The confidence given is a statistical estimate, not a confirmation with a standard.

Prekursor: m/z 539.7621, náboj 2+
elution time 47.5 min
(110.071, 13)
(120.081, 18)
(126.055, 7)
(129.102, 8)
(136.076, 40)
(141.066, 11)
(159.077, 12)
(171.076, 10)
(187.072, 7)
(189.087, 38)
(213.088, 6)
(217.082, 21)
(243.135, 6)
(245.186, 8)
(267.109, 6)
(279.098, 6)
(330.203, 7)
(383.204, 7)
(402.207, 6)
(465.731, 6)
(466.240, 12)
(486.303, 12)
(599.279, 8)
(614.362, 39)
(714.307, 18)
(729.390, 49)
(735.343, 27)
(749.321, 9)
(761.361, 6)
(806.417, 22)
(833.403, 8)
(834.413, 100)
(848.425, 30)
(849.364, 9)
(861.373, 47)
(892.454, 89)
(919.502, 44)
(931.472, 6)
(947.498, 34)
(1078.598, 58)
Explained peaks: 330.203 -> y3 +PTL, 486.303 -> y4 +R, 614.362 -> y5 +Q, 729.390 -> y6 +D, 892.454 -> y7 +Y, 187.072 -> b2 +GE, 749.321 -> b6, 159.077 -> a2, 136.076 -> imm(Y)
Possible sequences: {"GEYDQRPTL": "99%"}
Mods: none; Molecular formula: C46H71N13O17; Monoisotopic mass: 1077.5091 Da; Precursor error: +0.5 ppm; Explained intensity: 30%; Backbone bonds with an ion: 5 of 8; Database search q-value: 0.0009; Species: Homo sapiens; Order not shown by the fragments: G1-E2, P7-L9
Looks chimeric with: SEFDSEHNL [z=2] - 217.082 -> b2, 383.204 -> y3, 599.279 -> y5, 714.307 -> y6, 861.373 -> y7

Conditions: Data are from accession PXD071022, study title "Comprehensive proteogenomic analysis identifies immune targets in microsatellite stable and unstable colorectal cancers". organism=Homo sapiens. Sample conditions: material: primary tumor tissue (large intestine); clinical group: colorectal adenocarcinoma; extract: HLA class I peptides (W6/32 immunoprecipitation). Peptides analyzed as is, no protease digest. Data acquired on Orbitrap Ascend.